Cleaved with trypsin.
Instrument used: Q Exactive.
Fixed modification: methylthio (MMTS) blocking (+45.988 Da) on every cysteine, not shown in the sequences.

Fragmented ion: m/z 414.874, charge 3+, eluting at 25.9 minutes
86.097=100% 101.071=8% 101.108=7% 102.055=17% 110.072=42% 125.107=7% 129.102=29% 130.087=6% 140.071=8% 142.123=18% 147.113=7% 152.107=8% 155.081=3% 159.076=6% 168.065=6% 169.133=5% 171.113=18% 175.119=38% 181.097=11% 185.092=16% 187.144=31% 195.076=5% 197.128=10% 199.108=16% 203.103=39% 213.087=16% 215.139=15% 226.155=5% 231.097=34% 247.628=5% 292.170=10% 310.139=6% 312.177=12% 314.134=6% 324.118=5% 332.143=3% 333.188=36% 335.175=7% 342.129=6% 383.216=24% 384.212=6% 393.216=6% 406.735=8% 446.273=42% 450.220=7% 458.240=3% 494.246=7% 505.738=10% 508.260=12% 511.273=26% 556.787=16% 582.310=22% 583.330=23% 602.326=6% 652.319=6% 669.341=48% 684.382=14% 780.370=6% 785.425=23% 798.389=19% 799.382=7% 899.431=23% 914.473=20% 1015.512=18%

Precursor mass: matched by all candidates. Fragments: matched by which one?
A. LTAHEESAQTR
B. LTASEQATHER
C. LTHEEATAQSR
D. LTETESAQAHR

D
How many b and y ions does each candidate match? 2 for A, 2 for B, 2 for C and 11 for D.

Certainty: 99%
Fragment annotation:
imm L/I: 86.097
imm Q: 101.071
imm E: 102.055
imm H: 110.072
int. SA: 159.076
y1: 175.119
a2: 187.144
b2-H2O: 197.128
int. TE-CO: 203.103
int. TE-H2O: 213.087
b2: 215.139
int. TE: 231.097
y4-NH3++: 247.628
y2: 312.177
int. TET-H2O: 314.134
int. TET: 332.143
y6++: 335.175
y3: 383.216
y8++: 450.220
y4-NH3: 494.246
y9-H2O++: 505.738
y4: 511.273
y5: 582.310
y6-NH3: 652.319
y6: 669.341
y7-H2O: 780.370
y7: 798.389
y8: 899.431
Further peaks fit a co-eluting peptide: KPTETTHLSAR (3+, m/z 414.23): b2 226.155, y3 333.188, y4 446.273, y5 583.330, y6 684.382, y7 785.425, y8 914.473, y9 1015.512